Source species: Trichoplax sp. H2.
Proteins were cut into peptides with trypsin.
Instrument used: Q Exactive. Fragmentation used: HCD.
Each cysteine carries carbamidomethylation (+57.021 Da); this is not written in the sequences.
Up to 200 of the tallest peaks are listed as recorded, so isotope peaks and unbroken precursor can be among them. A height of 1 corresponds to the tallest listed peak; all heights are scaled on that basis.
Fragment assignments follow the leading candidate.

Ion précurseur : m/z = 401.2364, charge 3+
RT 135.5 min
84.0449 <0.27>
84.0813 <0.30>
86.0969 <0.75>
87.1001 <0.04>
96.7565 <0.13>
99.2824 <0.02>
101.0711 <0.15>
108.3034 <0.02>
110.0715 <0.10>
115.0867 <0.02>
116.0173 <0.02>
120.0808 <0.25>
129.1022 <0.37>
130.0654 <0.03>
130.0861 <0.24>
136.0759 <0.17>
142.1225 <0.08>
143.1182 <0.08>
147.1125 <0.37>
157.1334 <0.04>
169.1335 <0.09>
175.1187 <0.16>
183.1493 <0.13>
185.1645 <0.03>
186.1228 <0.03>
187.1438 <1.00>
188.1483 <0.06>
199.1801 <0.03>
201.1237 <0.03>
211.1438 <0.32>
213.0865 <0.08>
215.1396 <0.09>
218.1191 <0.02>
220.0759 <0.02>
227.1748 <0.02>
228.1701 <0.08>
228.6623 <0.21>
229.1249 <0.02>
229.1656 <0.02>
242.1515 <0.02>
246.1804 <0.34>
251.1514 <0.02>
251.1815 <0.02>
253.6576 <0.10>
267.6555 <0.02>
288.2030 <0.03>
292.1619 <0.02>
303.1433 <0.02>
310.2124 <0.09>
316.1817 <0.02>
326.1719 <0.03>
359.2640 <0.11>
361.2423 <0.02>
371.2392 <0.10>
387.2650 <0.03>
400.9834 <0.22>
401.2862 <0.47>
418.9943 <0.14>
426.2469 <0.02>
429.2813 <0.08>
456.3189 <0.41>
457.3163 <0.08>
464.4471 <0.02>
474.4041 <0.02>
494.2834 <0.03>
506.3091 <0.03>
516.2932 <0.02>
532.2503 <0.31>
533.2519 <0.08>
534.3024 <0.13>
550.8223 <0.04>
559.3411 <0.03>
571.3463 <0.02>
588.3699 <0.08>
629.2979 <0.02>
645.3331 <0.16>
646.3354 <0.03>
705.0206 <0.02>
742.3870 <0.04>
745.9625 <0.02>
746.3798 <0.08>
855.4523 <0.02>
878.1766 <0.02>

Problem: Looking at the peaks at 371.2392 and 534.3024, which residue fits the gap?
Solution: Subtraction gives 163.0632, which matches the residue mass of tyrosine (Y) (163.0633).

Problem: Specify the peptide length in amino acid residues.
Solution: Residues: 10.

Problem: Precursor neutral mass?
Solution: 1200.687 Da, found by subtracting 1.00728 from the m/z and multiplying the difference by 3.

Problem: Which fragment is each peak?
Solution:
84.0813	immonium K-NH3
86.0969	immonium L/I
87.1001	immonium L/I iso1
129.1022	y1-H2O+
130.0861	y1-NH3+
136.0759	immonium Y
147.1125	y1+
183.1493	internal PL-CO
186.1228	b3++
187.1438	a2+
188.1483	a2+ iso1
211.1438	internal PL
213.0865	internal PD
215.1396	b2+
228.1701	y2-H2O+
228.6623	y4++
229.1656	y4++ iso1
246.1804	y2+
267.6555	b4++
310.2124	internal PLV
316.1817	b5++
326.1719	internal DPL
359.2640	y3+
371.2392	b3+
456.3189	y4+
494.2834	y8++
506.3091	a4+
516.2932	b4-H2O+
532.2503	internal RYPD
533.2519	internal RYPD iso1
534.3024	b4+
550.8223	y9++
571.3463	y5+
746.3798	b6+

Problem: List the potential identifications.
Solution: {"TIRYPDPLVK": 0.99}

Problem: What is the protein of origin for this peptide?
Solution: 40S ribosomal protein S4 (TRIADDRAFT_37748, B3RYD1, Trichoplax adhaerens), residues 146 to 155.

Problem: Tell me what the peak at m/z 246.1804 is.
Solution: It is y2+ at m/z 246.1804: the last 2 residues (VK), charge 1+.